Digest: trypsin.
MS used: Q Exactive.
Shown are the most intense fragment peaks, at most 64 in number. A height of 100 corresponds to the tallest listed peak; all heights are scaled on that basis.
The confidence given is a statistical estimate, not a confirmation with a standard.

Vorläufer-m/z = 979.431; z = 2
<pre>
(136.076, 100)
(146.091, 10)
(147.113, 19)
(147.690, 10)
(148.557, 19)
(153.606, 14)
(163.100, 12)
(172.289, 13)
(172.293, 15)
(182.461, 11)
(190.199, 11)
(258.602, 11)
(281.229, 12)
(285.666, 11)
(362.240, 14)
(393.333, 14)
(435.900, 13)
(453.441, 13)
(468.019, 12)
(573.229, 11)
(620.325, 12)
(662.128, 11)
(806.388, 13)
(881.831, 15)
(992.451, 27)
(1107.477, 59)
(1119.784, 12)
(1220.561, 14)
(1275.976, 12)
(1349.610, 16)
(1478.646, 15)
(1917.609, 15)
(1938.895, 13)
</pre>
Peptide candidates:
#1 STYGAEELDGEADEESKK, probability 99%
Elemental formula: C80H124N20O37
Calculated mass: 1956.8436 Da
Share of listed intensity explained: 50%
Bond coverage: 9 of 17
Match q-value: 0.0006
Residues whose order the peaks leave open: S1-A5, G10-E11, A12-D13, S16-K17
Peak identities: imm Y = 136.076, y10 = 1107.477, y9 = 992.451, y1 = 147.113, y12 = 1349.610, y13 = 1478.646, y11 = 1220.561, y3 = 362.240, y7 = 806.388, y5 = 620.325